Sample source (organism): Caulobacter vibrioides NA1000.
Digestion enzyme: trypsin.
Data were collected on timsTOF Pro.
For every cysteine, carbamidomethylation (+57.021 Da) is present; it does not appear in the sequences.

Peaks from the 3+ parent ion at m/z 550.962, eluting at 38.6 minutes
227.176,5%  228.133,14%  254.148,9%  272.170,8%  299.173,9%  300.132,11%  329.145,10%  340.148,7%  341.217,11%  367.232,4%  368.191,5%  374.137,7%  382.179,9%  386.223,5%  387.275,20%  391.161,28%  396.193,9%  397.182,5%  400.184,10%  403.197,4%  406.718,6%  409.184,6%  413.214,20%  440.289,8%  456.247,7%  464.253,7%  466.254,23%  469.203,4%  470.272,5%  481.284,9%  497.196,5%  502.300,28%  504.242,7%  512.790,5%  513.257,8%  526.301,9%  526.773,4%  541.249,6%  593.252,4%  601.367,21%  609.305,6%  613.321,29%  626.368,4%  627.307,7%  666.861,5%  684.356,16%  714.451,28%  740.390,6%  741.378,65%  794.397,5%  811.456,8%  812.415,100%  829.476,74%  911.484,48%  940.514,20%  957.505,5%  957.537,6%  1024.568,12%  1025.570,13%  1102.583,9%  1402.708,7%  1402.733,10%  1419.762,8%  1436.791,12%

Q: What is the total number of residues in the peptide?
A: It contains 16 residues.

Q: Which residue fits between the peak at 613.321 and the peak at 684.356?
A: Observed difference: 71.035. Matching residue: alanine (A). Residue mass: 71.037.

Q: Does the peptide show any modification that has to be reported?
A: Negative.

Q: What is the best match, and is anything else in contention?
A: DVNANLLVAGAFGHPR
Confidence: 99%

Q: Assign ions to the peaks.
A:
227.176 → int(LL)
228.133 → int(NL)
272.170 → y2
299.173 → int(ANL)
300.132 → int(NAN)
329.145 → b3
341.217 → int(NLL)
382.179 → b4-H2O
400.184 → b4
406.718 → y8(2+)
413.214 → int(NANL)
440.289 → int(NLLV)
456.247 → y9(2+)
466.254 → y4
497.196 → b5-NH3
512.790 → y10(2+)
609.305 → b6-H2O
613.321 → y5
627.307 → b6
684.356 → y6
740.390 → b7
741.378 → y7
812.415 → y8
911.484 → y9
1024.568 → y10
1025.570 → y10 isotope
1419.762 → y14-NH3
1436.791 → y14

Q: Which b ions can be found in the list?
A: b3, b4, b6 and b7.